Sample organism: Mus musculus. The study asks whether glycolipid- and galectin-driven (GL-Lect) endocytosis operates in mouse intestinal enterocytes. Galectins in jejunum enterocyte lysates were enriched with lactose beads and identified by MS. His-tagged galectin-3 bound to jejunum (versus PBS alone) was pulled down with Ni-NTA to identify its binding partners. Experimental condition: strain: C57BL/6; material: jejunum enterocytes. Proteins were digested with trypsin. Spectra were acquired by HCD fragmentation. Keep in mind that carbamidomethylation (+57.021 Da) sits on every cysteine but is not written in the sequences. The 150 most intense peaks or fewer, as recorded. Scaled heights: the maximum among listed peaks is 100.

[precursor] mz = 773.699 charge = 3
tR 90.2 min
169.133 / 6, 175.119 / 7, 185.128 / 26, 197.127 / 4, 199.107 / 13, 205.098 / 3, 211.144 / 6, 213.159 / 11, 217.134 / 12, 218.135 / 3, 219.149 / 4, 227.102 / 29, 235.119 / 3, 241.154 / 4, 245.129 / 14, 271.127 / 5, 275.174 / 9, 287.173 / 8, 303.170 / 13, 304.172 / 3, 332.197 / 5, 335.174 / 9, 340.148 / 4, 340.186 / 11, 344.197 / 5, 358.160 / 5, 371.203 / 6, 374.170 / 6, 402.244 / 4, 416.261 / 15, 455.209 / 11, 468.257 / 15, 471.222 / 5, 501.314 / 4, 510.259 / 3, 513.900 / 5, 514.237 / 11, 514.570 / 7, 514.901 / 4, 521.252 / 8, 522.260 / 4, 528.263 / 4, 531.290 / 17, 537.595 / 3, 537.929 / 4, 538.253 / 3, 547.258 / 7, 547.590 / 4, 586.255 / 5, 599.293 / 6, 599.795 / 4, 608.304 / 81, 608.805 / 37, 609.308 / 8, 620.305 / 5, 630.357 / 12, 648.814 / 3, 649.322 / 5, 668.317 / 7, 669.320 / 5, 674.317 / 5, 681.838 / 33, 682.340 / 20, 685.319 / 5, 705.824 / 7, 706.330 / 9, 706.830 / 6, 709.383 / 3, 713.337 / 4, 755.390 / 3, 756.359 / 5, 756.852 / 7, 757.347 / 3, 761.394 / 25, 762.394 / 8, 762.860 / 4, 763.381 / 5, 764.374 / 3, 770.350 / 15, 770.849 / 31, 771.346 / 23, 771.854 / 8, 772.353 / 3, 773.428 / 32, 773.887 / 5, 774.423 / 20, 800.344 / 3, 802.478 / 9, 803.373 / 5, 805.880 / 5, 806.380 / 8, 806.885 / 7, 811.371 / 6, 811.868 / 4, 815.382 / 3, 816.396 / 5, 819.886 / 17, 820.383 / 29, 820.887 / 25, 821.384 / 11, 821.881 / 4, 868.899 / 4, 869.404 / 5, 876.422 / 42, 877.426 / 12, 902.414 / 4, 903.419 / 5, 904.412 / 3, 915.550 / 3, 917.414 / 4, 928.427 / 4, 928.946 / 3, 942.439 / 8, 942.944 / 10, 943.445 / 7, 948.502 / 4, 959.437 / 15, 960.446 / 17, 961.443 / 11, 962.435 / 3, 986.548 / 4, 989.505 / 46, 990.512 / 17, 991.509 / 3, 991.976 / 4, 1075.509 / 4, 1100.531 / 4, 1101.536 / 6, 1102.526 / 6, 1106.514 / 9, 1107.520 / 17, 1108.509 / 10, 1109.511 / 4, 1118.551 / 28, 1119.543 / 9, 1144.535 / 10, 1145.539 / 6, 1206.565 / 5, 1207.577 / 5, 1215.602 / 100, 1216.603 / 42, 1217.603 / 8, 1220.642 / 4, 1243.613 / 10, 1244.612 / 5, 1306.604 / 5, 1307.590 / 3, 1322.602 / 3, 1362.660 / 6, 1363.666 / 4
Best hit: (+42.01)-LDSLGLCPVSCSMEFIPHSK
Posterior probability: 40%
Fragment annotation:
371.203	y3+
468.257	y4+
1075.509	y9+
1322.602	y11+
271.127	b2+
358.160	b3+
528.263	b5+
340.148	b3-H2O+
510.259	b5-H2O+